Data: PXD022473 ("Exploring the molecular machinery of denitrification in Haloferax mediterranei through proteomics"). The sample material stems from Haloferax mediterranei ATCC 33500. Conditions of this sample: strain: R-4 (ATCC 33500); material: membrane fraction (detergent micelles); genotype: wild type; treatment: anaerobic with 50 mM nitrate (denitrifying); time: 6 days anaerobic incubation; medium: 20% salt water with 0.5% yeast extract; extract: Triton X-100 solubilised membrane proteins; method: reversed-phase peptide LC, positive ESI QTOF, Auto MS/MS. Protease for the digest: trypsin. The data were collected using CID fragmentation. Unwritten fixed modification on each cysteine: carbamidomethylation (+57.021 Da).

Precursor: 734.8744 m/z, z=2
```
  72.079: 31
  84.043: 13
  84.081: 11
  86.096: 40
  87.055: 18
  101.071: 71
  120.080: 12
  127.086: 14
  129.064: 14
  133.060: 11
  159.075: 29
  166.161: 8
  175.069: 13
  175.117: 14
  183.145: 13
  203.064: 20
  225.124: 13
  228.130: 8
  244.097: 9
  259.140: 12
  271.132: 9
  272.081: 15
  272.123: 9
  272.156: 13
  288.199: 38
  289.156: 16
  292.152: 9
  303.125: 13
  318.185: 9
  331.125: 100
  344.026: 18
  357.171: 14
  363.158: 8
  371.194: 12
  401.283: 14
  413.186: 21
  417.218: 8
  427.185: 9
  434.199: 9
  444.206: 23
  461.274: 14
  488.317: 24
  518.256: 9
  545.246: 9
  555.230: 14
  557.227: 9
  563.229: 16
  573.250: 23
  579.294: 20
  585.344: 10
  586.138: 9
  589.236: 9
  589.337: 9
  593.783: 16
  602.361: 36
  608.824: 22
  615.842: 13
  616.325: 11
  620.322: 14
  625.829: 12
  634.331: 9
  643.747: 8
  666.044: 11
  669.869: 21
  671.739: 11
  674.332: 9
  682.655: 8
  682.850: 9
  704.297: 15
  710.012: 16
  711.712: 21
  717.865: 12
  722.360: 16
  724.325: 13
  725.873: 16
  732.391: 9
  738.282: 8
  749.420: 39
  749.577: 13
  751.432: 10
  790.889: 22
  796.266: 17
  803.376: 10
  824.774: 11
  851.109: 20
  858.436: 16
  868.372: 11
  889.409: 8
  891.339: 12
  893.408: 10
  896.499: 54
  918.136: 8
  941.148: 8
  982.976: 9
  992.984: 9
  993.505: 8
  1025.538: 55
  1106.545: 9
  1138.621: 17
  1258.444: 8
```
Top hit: SDQLEFFNSILR, probability 0.99
Theoretical neutral mass: 1467.7358 Da
Matched intensity: 43%
Cleavages seen: 10 of 11
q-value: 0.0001
Measured neutral mass: 1467.734 Da
Stretches of unproven order: S1-D2
Marked peaks: 175.12 y1+, 288.20 y2+, 401.28 y3+, 488.32 y4+, 602.36 y5+, 749.42 y6+, 896.50 y7+, 1025.54 y8+, 1138.62 y9+, 203.06 b2+, 331.13 b3+, 444.21 b4+, 573.25 b5+, 585.34 y5-NH3+, 732.39 y6-NH3+, 682.85 y11-NH3++, 427.19 b4-NH3+, 175.07 a2+, 303.13 a3+, 725.87 p-H2O++, 518.26 int. QLEF, 84.04 Imm-E-H2O, 86.10 Imm-L/I, 87.06 Imm-N, 101.07 Imm-Q, 120.08 Imm-F